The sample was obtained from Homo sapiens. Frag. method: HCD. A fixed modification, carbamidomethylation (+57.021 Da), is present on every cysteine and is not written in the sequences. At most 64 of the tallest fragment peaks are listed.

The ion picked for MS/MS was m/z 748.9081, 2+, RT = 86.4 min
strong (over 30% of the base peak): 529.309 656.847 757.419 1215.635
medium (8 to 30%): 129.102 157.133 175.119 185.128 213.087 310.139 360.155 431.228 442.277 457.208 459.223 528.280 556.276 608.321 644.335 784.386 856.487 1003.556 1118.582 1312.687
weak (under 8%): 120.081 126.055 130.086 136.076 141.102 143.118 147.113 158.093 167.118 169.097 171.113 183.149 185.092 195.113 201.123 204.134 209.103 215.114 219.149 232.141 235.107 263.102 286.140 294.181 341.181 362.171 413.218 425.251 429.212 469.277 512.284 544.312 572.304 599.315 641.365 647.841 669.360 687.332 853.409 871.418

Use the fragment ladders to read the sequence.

Precursor m/z 748.9081, charge 2+, neutral mass 1495.802 Da.

y ladder, starting at 19.018 for water plus a proton, read from the C-terminus:
y1 175.119: +156.101 = R
y2 232.141: +57.022 = G
y4 442.277: +210.136 = a gap that fits L/I + P (order open)
y5 529.309: +87.032 = S
y6 644.335: +115.026 = D
y7 757.419: +113.084 = L/I
y8 856.487: +99.068 = V
y9 1003.556: +147.069 = F
y10 1118.582: +115.026 = D
y11 1215.635: +97.053 = P
y12 1312.687: +97.052 = P
Taking the last y ion from MH+ leaves 184.12 = a gap that fits A + L/I (order open)

Result: [184.12]PPDFVLDS[210.136]GR, incomplete where a mass is shown. Each L may be isoleucine.

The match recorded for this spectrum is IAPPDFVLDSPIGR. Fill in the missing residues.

184.12: IA, 184.121 by calculation
210.136: PI, 210.137 by calculation
Its calculated mass is 1495.803 Da, and the precursor gives 1495.802.

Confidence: very high, 99%
Fragment matches: immonium F = 120.081; internal AP-CO = 141.102; internal IG-CO = 143.118; a2 = 157.133; y1-NH3 = 158.093; b2-H2O = 167.118; internal AP = 169.097; internal IG = 171.113; y1 = 175.119; internal SP = 185.092; b2 = 185.128; internal PP = 195.113; internal PD = 213.087; y2-NH3 = 215.114; y2 = 232.141; internal DF-CO = 235.107; internal DF = 263.102; internal PPD = 310.139; internal PDF = 360.155; internal DFV = 362.171; y4-NH3 = 425.251; y4 = 442.277; internal PPDF = 457.208; internal PDFV = 459.223; y5-NH3 = 512.284; y5 = 529.309; internal PPDFV = 556.276; internal PDFVL = 572.304; y11-H2O(2+) = 599.315; y11(2+) = 608.321; y6 = 644.335; y12-H2O(2+) = 647.841; y12(2+) = 656.847; internal PPDFVL = 669.360; internal PDFVLD = 687.332; y7 = 757.419; y8 = 856.487; y9 = 1003.556; y10 = 1118.582; y11 = 1215.635; y12 = 1312.687